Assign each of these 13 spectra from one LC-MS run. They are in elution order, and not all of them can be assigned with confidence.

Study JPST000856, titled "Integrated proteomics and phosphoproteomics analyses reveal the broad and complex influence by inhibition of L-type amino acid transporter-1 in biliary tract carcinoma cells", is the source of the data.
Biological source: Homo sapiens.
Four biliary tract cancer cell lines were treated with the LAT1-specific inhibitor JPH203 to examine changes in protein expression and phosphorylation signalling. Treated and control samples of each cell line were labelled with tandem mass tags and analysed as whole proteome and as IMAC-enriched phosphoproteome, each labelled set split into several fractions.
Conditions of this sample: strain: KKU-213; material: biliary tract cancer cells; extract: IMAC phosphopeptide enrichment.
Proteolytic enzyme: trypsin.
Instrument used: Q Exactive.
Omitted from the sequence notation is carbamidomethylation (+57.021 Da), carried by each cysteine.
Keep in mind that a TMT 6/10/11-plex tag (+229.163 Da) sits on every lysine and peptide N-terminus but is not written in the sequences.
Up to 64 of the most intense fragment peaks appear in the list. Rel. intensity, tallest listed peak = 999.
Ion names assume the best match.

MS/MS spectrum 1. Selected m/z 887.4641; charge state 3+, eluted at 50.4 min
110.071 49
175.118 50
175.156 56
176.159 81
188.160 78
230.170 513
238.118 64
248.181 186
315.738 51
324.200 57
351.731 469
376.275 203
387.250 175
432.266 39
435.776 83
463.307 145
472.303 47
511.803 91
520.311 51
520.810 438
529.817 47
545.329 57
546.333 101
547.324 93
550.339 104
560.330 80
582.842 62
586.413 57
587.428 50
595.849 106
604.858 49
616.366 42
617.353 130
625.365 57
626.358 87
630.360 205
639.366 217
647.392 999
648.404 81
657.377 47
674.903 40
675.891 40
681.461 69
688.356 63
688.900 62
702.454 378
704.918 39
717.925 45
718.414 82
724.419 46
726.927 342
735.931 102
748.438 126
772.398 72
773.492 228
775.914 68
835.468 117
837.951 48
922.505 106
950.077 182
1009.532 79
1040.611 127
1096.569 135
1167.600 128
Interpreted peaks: 230.17: tag ion, 324.20: y4²⁺, 351.73: b2²⁺, 376.28: y1, 387.25: b3²⁺, 435.78: b4²⁺, 463.31: y2, 520.81: b6-H3PO4²⁺, 550.34: y3, 587.43: b1, 604.86: b8-H3PO4²⁺, 630.36: y4-NH3, 647.39: y4, 688.36: b9-H2O²⁺, 702.45: b2, 748.44: y5, 773.49: b3, 835.47: y6, 922.51: y7, 1009.53: y8, 1040.61: b6-H3PO4, 1096.57: y9, 1167.60: y10
Match: KDAPTS[Phospho]PASVASSSSTPSSK via the M+1 peak
Reliability: fairly confident, 90%
Close rivals: KDAPT[Phospho]SPASVASSSSTPSSK via the M+1 peak - doubtful, 10%
The peaks do not settle the modification site.
PTMs: phosphorylation on S6 | Monoisotopic mass: 2658.3722 Da | Matched intensity: 60% | Bonds covered: 14 of 19 | Protein: Transducin-like enhancer protein 3 (TLE3, Q04726) | Protein's organism: Homo sapiens

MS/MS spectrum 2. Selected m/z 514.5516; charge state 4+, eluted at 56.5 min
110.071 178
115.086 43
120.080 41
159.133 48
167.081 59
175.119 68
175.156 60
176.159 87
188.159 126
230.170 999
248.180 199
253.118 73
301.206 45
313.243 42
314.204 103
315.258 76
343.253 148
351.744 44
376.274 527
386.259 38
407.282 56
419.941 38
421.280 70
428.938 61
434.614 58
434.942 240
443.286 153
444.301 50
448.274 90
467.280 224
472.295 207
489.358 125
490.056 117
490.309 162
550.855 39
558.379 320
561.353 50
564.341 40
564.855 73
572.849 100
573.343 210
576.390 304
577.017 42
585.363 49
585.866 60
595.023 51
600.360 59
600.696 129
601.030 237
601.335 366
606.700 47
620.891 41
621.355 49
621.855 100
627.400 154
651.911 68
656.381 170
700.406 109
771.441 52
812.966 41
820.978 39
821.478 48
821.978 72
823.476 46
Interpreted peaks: 230.17: tag ion, 315.26: a1, 343.25: b1, 376.27: y1, 428.94: b7³⁺, 444.30: a2, 467.28: b8³⁺, 472.30: b2, 489.36: y2, 490.06: precursor-H3PO4⁴⁺, 490.31: precursor-H3PO4⁴⁺ M+1, 558.38: y3-H3PO4, 564.86: b6²⁺, 573.34: a3, 601.34: b3, 700.41: b4, 771.44: b5
Match: LEEVAKRN[Deamidated]S[Phospho]LK
Reliability: tentative, 60%
Close rivals: LEEVAKRNS[Phospho]LK via the M+1 peak - doubtful, 30%
Either deamidation, or the instrument picked a heavier isotope.
Protein: Cytochrome b5 type B (CYB5B, O43169) | Protein's organism: Homo sapiens

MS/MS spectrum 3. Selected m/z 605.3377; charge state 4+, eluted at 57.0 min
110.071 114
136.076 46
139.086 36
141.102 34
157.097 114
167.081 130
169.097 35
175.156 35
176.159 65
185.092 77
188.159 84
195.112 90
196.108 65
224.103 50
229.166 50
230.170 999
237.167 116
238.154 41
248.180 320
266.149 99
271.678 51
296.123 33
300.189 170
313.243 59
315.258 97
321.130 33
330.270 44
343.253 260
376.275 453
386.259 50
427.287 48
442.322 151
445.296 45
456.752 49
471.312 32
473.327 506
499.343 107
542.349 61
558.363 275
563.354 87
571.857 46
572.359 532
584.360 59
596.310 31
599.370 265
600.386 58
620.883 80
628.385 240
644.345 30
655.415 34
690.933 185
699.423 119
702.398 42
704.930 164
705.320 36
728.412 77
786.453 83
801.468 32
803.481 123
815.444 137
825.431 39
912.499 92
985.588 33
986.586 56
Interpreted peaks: 141.10: internal-PA-CO, 157.10: internal-VG, 167.08: internal-PS-H2O, 169.10: internal-PA, 185.09: internal-PS, 195.11: internal-PP, 230.17: tag ion, 237.17: y2²⁺, 266.15: internal-PPA, 271.68: y3-H3PO4²⁺, 300.19: y4-H3PO4²⁺, 315.26: a1, 343.25: b1, 376.28: y1, 427.29: internal-SK-H2O, 442.32: b2, 445.30: internal-SK, 456.75: y7-H3PO4²⁺, 473.33: y2, 499.34: b3, 542.35: y3-H3PO4, 563.35: b7-H2O²⁺, 572.36: b7²⁺, 599.37: y4-H3PO4, 620.88: b8²⁺, 628.39: b4, 699.42: b5, 704.93: b10²⁺, 728.41: y5-H3PO4, 786.45: b6, 815.44: y6-H3PO4, 912.50: y7-H3PO4
Match: LVGEASKPPAPSEGS[Phospho]PK
Reliability: confident, 99%
PTMs: phosphorylation on S15 | Monoisotopic mass: 2417.3176 Da | Precursor error: +1.7 ppm | Matched intensity: 71% | Bonds covered: 11 of 16 | Protein: Calmodulin-regulated spectrin-associated protein 3 (CAMSAP3, Q9P1Y5) | Protein's organism: Homo sapiens

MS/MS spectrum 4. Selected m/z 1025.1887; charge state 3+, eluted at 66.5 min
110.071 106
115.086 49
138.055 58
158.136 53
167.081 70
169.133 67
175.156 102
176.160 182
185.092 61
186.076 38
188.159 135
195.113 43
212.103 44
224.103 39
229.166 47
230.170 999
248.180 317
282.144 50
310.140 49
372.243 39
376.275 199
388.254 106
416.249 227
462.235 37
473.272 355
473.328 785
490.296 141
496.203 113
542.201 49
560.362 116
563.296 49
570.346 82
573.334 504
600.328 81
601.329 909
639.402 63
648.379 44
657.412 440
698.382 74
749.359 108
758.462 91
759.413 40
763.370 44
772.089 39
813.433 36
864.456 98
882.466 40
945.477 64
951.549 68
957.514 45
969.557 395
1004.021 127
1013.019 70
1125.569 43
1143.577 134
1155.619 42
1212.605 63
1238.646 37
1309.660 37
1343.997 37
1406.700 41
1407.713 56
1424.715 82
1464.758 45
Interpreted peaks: 167.08: internal-PS-H2O, 185.09: internal-PS, 195.11: internal-PP, 212.10: internal-PN, 230.17: tag ion, 282.14: internal-PPS, 310.14: internal-PPD, 376.28: y1, 388.25: a1, 416.25: b1, 473.27: b2, 473.33: y2, 496.20: internal-PPDAD, 560.36: y3, 563.30: internal-PRPPD, 573.33: a3, 601.33: b3, 639.40: y4-H2O, 657.41: y4, 698.38: b4, 758.46: y5, 864.46: b6-H2O, 882.47: b6, 951.55: y7-H2O, 957.51: y16²⁺, 969.56: y7, 1004.02: b17-H3PO4²⁺, 1155.62: y9, 1464.76: y12
Match: WGQPPSPT[Phospho]PVPRPPDADPNTPSPK
Reliability: fairly confident, 90%
Close rivals: WGQPPS[Phospho]PTPVPRPPDADPNTPSPK - doubtful, 5%
The peaks do not settle the modification site.
PTMs: phosphorylation on T8 | Monoisotopic mass: 3072.5476 Da | Precursor error: -1.1 ppm | Matched intensity: 71% | Bonds covered: 14 of 23 | Protein: Chromodomain-helicase-DNA-binding protein 4 (CHD4, Q14839) | Protein's organism: Homo sapiens

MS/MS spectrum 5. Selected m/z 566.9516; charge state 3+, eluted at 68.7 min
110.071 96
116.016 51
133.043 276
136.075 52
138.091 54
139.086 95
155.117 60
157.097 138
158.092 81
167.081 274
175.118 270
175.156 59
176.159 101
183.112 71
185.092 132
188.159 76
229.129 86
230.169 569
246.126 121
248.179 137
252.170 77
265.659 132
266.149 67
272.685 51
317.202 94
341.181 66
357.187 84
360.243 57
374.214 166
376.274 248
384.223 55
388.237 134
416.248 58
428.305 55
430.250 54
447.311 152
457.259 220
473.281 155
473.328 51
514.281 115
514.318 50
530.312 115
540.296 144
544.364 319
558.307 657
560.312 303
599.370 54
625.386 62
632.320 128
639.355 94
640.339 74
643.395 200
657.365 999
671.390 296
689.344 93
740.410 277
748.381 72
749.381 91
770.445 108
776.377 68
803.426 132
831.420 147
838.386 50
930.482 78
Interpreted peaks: 133.04: imm C(cam), 157.10: internal-VG, 158.09: y1-NH3, 167.08: internal-PS-H2O, 175.12: y1, 185.09: internal-PS, 229.13: y2-NH3, 230.17: tag ion, 317.20: b1, 341.18: internal-PSVG, 357.19: y4-NH3, 360.24: a2, 374.21: y4, 388.24: b2, 457.26: b3-H2O, 473.28: y5, 558.31: b4-H3PO4, 560.31: y6, 639.36: y7-H2O, 640.34: y7-NH3, 657.37: y7, 671.39: b5-H3PO4, 770.45: y8, 831.42: b6-H3PO4, 930.48: y9
Match: SAST[Phospho]LCLPSVGAAR
Reliability: tentative, 60%
Close rivals: SAS[Phospho]TLCLPSVGAAR - doubtful, 35%
The peaks do not settle the modification site.

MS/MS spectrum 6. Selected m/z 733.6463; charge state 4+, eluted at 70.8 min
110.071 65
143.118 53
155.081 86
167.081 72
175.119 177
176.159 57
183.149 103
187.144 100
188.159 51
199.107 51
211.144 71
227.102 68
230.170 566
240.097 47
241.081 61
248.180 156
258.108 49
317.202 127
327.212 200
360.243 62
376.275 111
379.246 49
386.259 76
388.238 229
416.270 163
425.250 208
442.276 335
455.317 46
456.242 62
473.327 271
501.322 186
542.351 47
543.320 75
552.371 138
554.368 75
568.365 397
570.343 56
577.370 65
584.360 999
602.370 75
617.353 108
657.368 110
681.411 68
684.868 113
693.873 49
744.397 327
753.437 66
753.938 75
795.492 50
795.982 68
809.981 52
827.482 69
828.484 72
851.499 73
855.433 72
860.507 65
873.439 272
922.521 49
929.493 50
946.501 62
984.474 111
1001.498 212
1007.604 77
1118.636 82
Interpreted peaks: 155.08: internal-PG, 175.12: y1, 199.11: internal-TP, 227.10: internal-PE, 230.17: tag ion, 240.10: internal-QE-H2O, 258.11: internal-QE, 317.20: b1, 327.21: y3-H2O, 360.24: a2, 388.24: b2, 425.25: y4-NH3, 442.28: y4, 455.32: internal-PK, 473.33: a3, 501.32: b3, 543.32: y5, 552.37: internal-PPK, 568.37: b7-H3PO4²⁺, 584.36: b4-H3PO4, 617.35: b7²⁺, 657.37: y6, 681.41: b5-H3PO4, 744.40: y7, 753.44: b11-H3PO4²⁺, 753.94: b11-H3PO4²⁺ M+1, 809.98: b12-H3PO4²⁺, 855.43: y8-H2O, 860.51: b13-H3PO4²⁺, 873.44: y8, 984.47: y9-NH3, 1001.50: y9
Match: SALT[Phospho]PPKPESGLTLQESNTPGLR
Reliability: leaning, 75%
Close rivals: SALTPPKPES[Phospho]GLTLQESNTPGLR - doubtful, 25%
The peaks do not settle the modification site.
Protein: Specifically androgen-regulated gene protein (SARG, Q9BW04) | Protein's organism: Homo sapiens

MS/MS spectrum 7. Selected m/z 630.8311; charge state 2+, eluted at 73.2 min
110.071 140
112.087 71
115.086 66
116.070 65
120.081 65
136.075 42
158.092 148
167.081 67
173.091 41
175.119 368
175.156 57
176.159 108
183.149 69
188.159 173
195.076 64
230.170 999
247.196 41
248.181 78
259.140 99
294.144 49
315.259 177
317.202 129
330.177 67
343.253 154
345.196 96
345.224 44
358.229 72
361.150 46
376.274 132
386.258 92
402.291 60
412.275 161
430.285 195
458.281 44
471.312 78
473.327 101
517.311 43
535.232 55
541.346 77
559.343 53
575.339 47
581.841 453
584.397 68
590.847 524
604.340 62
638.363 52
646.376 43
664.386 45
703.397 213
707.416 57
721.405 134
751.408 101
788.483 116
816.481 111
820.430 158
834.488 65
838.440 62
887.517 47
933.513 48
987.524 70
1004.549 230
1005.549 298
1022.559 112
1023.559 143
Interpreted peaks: 112.09: imm R-NH3, 120.08: imm F, 158.09: y1-NH3, 175.12: y1, 230.17: tag ion, 259.14: y2-NH3, 315.26: a1, 330.18: y3-NH3, 343.25: b1, 412.28: b2-H3PO4, 517.31: y5, 559.34: b3-H3PO4, 581.84: precursor-H3PO4²⁺, 604.34: y6, 646.38: b4-H3PO4, 703.40: b5-H3PO4, 751.41: y7, 816.48: b6-H3PO4, 820.43: y8-H3PO4, 887.52: b7-H3PO4
Match: IS[Phospho]FSGIATR
Reliability: confident, 98%
PTMs: phosphorylation on S2 | Monoisotopic mass: 1259.6478 Da | Precursor error: -0.1 ppm | Matched intensity: 45% | Bonds covered: 5 of 8 | Protein: Deoxynucleotidyltransferase terminal-interacting protein 2 (DNTTIP2, Q5QJE6) | Protein's organism: Homo sapiens

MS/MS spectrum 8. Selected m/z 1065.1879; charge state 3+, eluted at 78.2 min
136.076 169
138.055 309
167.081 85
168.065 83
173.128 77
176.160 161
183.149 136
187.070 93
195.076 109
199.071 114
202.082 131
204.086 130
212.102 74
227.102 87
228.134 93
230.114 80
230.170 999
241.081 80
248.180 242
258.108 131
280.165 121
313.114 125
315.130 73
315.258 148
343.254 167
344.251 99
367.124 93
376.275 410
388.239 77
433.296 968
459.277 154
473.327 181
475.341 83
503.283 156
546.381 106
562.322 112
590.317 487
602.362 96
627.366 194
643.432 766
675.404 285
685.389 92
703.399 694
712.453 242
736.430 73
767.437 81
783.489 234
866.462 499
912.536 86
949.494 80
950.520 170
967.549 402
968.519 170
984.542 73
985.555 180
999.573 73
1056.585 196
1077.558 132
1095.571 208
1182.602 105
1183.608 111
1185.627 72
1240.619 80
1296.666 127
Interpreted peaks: 136.08: imm Y, 187.07: internal-GE, 202.08: internal-NS, 212.10: internal-TQ-H2O, 228.13: internal-VQ, 230.11: internal-TQ, 230.17: tag ion, 258.11: internal-QE, 315.13: internal-QEG, 315.26: a1, 343.25: b1, 376.28: y1, 433.30: y2, 503.28: b2, 546.38: y3, 562.32: a3, 590.32: b3, 643.43: y4, 675.40: a4, 685.39: b4-H2O, 703.40: b4, 712.45: y5-H3PO4, 783.49: y6-H3PO4, 866.46: b5, 912.54: y7-H3PO4, 949.49: b6-H2O, 999.57: y8-H3PO4, 1056.59: y9-H3PO4, 1077.56: b7-H2O, 1095.57: b7, 1182.60: b8, 1183.61: b8 M+1, 1185.63: y10-H3PO4
Match: ICSIYTQSGENSLVQEGSEAS[Phospho]PIGK via the M+1 peak
Reliability: confident, 99%
PTMs: phosphorylation on S21 | Monoisotopic mass: 3191.5463 Da | Matched intensity: 66% | Bonds covered: 11 of 24 | Protein: Ribosomal biogenesis protein LAS1L (LAS1L, Q9Y4W2) | Protein's organism: Homo sapiens

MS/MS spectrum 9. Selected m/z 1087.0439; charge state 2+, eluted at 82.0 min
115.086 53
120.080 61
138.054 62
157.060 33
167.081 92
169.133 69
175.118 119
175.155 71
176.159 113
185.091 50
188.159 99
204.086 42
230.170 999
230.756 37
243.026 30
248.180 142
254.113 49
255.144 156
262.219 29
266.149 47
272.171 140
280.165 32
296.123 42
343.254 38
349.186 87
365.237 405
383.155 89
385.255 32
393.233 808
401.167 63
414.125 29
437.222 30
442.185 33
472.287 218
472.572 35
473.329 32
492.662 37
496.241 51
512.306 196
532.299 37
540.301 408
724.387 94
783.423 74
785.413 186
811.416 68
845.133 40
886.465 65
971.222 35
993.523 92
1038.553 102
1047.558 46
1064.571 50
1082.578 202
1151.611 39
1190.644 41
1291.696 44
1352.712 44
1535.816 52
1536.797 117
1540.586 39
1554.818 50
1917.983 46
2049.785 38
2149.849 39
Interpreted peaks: 120.08: imm F, 167.08: internal-PS-H2O, 175.12: y1, 185.09: internal-PS, 230.17: tag ion, 255.14: y2-NH3, 272.17: y2, 365.24: a1, 385.26: y3, 393.23: b1, 401.17: internal-PSES, 472.29: y4, 512.31: a2, 540.30: b2, 724.39: b4, 783.42: a5, 785.41: y7, 811.42: b5, 886.47: y8, 993.52: b7-H3PO4, 1064.57: y10-H2O, 1082.58: y10, 1151.61: y11-H3PO4, 1535.82: y15-H3PO4
Match: YFPSSLS[Phospho]PVTPSESLPR
Reliability: confident, 99%
PTMs: phosphorylation on S7 | Monoisotopic mass: 2172.0707 Da | Precursor error: +1.2 ppm | Matched intensity: 69% | Bonds covered: 11 of 16 | Protein: CXXC-type zinc finger protein 1 (CXXC1, Q9P0U4) | Protein's organism: Homo sapiens

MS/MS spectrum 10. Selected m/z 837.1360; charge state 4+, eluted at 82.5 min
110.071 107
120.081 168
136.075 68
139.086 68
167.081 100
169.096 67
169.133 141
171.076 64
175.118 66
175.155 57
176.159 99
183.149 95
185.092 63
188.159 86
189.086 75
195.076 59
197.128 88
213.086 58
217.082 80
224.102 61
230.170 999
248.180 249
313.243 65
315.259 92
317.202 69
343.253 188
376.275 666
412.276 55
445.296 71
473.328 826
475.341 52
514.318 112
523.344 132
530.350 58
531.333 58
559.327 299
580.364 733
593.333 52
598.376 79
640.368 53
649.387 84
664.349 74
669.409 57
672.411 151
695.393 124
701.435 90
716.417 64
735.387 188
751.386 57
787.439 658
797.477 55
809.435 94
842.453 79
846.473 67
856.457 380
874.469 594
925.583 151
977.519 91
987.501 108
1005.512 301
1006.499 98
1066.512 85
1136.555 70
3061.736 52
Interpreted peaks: 120.08: imm F, 167.08: internal-SP-H2O, 185.09: internal-SP, 189.09: internal-SE-CO, 217.08: internal-SE, 230.17: tag ion, 315.26: a1, 343.25: b1, 376.28: y1, 412.28: b2-H2O, 445.30: internal-SK, 523.34: y2, 531.33: a3, 559.33: b3, 580.36: y3, 672.41: b4, 695.39: y4, 787.44: b5, 809.44: y5, 846.47: a6, 874.47: b6, 977.52: a7, 987.50: b7-H2O, 1005.51: b7, 1066.51: y7, 1136.56: b8
Match: ISELDSMMS[Phospho]ESDNSKSPCNN[Deamidated]GFK
Reliability: fairly confident, 90%
PTMs: phosphorylation on S9 and deamidation on N20 | Monoisotopic mass: 3344.5220 Da | Precursor error: -2.1 ppm | Matched intensity: 59% | Bonds covered: 13 of 22 | Protein: ORC ubiquitin ligase 1 (OBI1, Q5W0B1) | Protein's organism: Homo sapiens

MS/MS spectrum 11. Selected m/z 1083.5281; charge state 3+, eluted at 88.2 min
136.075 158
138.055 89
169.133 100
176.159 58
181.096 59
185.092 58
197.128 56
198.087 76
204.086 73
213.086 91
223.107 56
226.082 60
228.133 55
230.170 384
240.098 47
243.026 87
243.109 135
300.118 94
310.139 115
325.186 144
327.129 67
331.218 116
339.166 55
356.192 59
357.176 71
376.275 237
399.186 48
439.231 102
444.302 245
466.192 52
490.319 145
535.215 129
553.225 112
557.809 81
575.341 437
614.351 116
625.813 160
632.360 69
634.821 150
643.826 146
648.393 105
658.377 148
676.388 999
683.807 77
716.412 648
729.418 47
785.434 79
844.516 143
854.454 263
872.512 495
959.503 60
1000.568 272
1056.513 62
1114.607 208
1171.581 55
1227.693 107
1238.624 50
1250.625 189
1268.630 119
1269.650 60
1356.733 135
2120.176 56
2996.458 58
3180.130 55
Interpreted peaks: 136.08: imm Y, 169.13: internal-PV-CO, 185.09: internal-PD-CO, 197.13: internal-PV, 213.09: internal-PD, 228.13: internal-VQ, 230.17: tag ion, 243.11: internal-QN, 300.12: internal-PDS, 310.14: internal-PPD, 325.19: internal-PVQ, 331.22: b1, 339.17: internal-NLE-H2O, 356.19: internal-QNL, 357.18: internal-NLE, 376.28: y1, 439.23: internal-PVQN, 444.30: b2, 490.32: y2, 575.34: b3, 634.82: y10-H3PO4²⁺, 648.39: a4, 658.38: b4-H2O, 676.39: b4, 683.81: y10²⁺, 716.41: y4, 785.43: y5-H3PO4, 844.52: a6, 872.51: b6, 959.50: y7-H3PO4, 1000.57: b7, 1114.61: b8, 1171.58: y9-H3PO4, 1227.69: b9, 1268.63: y10-H3PO4, 1356.73: b10
Match: TLMTPVQNLEQSYM[Oxidation]PPDSSS[Phospho]PENK via the M+1 peak
Reliability: fairly confident, 90%
PTMs: oxidation on M14 and phosphorylation on S20 | Monoisotopic mass: 3246.5231 Da | Matched intensity: 73% | Bonds covered: 13 of 23 | Protein: Interleukin-1 receptor-associated kinase 4 (IRAK4, Q9NWZ3) | Protein's organism: Homo sapiens

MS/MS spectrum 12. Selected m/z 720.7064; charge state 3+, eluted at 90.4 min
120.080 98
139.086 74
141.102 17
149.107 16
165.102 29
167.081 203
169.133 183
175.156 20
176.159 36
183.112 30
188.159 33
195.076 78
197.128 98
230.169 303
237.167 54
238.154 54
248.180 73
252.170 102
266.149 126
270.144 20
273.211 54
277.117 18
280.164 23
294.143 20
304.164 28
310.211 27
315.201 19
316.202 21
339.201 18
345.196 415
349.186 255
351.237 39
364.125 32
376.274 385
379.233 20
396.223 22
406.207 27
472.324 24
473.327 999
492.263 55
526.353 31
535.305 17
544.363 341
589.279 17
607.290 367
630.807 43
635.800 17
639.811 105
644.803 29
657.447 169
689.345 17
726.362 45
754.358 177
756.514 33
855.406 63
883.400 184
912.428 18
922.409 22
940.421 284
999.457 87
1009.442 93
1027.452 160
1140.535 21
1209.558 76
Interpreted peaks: 120.08: imm F, 169.13: internal-PV-CO, 197.13: internal-PV, 230.17: tag ion, 237.17: y2²⁺, 277.12: internal-FE, 310.21: internal-PVI, 345.20: b1, 376.27: y1, 473.33: y2, 492.26: b2, 526.35: y3-H2O, 544.36: y3, 589.28: b3-H2O, 607.29: b3, 657.45: y4, 726.36: a4, 754.36: b4, 756.51: y5, 855.41: a5, 883.40: b5, 912.43: a6, 922.41: b6-H2O, 940.42: b6, 1009.44: b7-H3PO4, 1209.56: b9-H3PO4
Match: N[Deamidated]FDFEGS[Phospho]LSPVIAPK
Reliability: tentative, 60%

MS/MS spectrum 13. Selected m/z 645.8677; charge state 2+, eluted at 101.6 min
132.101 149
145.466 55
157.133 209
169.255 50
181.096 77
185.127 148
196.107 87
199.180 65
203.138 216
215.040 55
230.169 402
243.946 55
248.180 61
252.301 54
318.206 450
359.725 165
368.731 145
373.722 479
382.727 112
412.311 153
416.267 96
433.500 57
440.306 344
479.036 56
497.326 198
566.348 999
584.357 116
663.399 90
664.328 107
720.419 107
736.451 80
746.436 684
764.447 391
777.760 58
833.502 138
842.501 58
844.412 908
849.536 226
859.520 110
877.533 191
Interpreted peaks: 132.10: y1, 185.13: y2-H2O, 203.14: y2, 230.17: tag ion, 412.31: a2, 440.31: b2, 497.33: b3, 566.35: b4-H3PO4, 663.40: b5-H3PO4, 664.33: b4, 764.45: b6-H3PO4, 844.41: b6-H2O, 877.53: b7-H3PO4
Match: PLGS[Phospho]PTLLAL
Reliability: confident, 98%
PTMs: phosphorylation on S4 | Monoisotopic mass: 1289.7199 Da | Precursor error: +0.7 ppm | Matched intensity: 52% | Bonds covered: 5 of 9 | Protein: Fos-related antigen 1 (FOSL1, P15407) | Protein's organism: Homo sapiens